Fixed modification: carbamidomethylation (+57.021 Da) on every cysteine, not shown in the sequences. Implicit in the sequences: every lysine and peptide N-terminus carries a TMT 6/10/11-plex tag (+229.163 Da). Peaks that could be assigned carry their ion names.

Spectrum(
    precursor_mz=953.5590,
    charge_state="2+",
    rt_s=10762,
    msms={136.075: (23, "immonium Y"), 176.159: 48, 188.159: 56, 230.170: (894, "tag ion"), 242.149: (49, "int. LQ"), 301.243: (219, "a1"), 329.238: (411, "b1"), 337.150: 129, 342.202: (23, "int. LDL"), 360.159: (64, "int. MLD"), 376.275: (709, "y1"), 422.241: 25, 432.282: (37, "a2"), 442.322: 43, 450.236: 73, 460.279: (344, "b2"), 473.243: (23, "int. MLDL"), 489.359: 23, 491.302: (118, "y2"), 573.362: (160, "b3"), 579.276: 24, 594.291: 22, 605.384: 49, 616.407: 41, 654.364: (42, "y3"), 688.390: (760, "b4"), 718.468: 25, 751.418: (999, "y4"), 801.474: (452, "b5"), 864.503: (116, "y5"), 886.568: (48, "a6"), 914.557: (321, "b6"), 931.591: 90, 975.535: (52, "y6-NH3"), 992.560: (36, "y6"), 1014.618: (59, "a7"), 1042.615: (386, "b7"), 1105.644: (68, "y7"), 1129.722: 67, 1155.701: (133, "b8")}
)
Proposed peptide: VMLDLLQIPYDK - very strong, 99%
Chemical formula: C83[13C]8H150N16[15N]2O23S; From protein: Inositol 1,4,5-trisphosphate-gated calcium channel ITPR3 (ITPR3, Q14573); Protein positions: 1205-1216; Taxon: Homo sapiens; Measured neutral mass: 1905.103 Da; Residues whose order the peaks leave open: none

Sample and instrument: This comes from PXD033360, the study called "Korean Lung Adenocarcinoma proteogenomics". Organism(s): Homo sapiens. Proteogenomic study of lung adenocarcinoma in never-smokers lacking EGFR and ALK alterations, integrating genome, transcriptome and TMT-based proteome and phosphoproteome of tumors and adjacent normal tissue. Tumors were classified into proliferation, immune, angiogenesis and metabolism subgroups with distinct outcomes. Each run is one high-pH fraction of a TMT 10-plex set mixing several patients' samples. Sample details: material: lung tissue; clinical group: never-smoker lung adenocarcinoma without EGFR or ALK alteration; extract: tryptic peptides, high-pH reversed-phase fraction, global proteome; fraction: 24. The enzyme used for digestion was trypsin. MS2 spectra: HCD, acquired on Q Exactive.